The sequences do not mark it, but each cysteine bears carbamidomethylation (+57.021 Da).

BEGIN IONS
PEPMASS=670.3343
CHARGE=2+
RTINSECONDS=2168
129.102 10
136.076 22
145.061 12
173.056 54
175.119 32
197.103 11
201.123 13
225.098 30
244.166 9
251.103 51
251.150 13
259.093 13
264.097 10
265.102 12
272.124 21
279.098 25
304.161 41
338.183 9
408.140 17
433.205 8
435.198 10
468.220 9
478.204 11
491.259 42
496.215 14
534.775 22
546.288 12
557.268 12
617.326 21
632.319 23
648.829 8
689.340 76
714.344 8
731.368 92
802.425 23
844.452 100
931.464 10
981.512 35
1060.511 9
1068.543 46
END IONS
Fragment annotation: 145.061 -> a1, 173.056 -> b1, 175.119 -> y1, 197.103 -> internal SH-28, 225.098 -> internal SH, 251.150 -> internal HL, 259.093 -> internal EE, 272.124 -> b2, 304.161 -> y2, 338.183 -> internal SHL, 433.205 -> y3, 468.220 -> a4, 478.204 -> b4-18, 491.259 -> y8^2, 496.215 -> b4, 534.775 -> y9^2, 546.288 -> y4, 617.326 -> y5, 714.344 -> y6-17, 731.368 -> y6, 844.452 -> y7, 981.512 -> y8, 1068.543 -> y9
ID: [Carbamyl]-EVSHLNALEER
Estimated confidence: almost certain, 99%
Modified residues: carbamylation on the N-terminus
Calculated mass: 1338.6528 Da
Precursor mass error: +0.9 ppm
Explained intensity: 66%
Backbone bonds with an ion: 10 of 10
Source protein: DNA polymerase delta catalytic subunit (POLD1, P28340)
Observed mass: 1338.654 Da
Residues whose order the peaks leave open: none

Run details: Sample organism: Homo sapiens. The digesting enzyme was trypsin. Peptides were fragmented with HCD.